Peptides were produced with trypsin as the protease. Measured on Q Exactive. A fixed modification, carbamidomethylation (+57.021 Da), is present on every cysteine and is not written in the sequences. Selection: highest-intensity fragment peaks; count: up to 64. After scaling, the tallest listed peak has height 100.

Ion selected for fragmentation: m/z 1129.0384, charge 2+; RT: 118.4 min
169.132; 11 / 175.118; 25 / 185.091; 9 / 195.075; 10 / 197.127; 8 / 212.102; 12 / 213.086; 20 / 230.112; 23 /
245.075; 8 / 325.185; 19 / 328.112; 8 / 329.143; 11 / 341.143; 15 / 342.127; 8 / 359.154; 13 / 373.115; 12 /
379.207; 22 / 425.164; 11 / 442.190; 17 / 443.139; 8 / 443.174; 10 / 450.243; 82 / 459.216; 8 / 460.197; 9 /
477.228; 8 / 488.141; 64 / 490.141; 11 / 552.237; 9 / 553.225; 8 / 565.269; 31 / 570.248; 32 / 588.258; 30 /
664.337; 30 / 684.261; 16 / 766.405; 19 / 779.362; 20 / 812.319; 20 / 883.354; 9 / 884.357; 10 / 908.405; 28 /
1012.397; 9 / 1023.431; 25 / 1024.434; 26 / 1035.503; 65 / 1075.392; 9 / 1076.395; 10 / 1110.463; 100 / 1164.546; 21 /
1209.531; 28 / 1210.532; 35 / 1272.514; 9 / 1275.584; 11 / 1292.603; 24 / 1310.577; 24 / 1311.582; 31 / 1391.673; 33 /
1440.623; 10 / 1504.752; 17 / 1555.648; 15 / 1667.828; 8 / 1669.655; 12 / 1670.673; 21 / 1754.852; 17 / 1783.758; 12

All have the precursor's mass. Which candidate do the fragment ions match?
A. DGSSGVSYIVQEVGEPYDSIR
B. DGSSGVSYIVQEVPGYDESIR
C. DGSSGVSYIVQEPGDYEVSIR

Option: C; peptide: DGSSGVSYIVQEPGDYEVSIR.

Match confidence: almost certain
Peak annotations:
- y1, 175.118
- y6, 766.405
- y9, 1035.503
- y10, 1164.546
- y11-NH3, 1275.584
- y11, 1292.603
- y12, 1391.673
- y13, 1504.752
- y14, 1667.828
- y15, 1754.852
- b17, 1783.758
Probable co-eluting peptide: QTETQPCDDPVQAELDDETVSDEDVDAGFR [z=3] - b2 230.112, b3 359.154, y3 379.207, y4 450.243, y5 565.269, b5 588.258, y6 664.337, y7 779.362, y8 908.405, y9 1023.431, b9 1075.392, y10 1110.463, y11 1209.531, y12 1310.577